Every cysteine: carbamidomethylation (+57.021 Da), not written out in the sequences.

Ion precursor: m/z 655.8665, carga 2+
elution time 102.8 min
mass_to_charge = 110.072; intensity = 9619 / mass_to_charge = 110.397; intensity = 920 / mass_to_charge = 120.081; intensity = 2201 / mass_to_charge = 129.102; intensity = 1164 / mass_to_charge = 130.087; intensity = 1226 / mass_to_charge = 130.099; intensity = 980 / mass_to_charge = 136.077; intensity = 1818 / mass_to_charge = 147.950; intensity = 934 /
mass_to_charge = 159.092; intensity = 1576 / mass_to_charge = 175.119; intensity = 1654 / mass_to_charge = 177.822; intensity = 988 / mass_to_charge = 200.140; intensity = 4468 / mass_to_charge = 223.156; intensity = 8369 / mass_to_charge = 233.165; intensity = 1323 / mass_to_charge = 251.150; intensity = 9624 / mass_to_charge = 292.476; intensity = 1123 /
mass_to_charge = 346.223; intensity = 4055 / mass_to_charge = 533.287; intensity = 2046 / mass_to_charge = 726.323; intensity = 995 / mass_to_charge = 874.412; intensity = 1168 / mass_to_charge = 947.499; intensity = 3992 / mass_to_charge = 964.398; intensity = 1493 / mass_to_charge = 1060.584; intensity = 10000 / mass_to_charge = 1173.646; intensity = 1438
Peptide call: HLLSLVDVMQR
Estimated confidence: 99%
Close rivals: n/a
Modified residues: none
Bonds covered: 4 of 10
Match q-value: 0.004
From protein: von Willebrand factor (VWF, P04275)
Measured neutral mass: 1309.718 Da
Stretches of unproven order: H1-L2, S4-D7, V8-Q10
Fragment ions: immonium H 110.07; y1 175.12; a2 223.16; b2 251.15; b3-H2O 346.22; y4 533.29; y8 947.50; y9 1060.58

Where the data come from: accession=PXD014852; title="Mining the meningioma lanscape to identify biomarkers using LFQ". The origin of the sample is Homo sapiens. Snap-frozen tissue washed in PBS, lysed in 8 M urea with sonication, trypsin digested, C18 cleanup; 1 µg peptides on nano-LC Q Exactive, 240 min gradient, label-free DDA. The sample: material: brain tumor tissue; clinical group: meningioma. Digest: trypsin. Note that the data were acquired on Q Exactive with HCD fragmentation.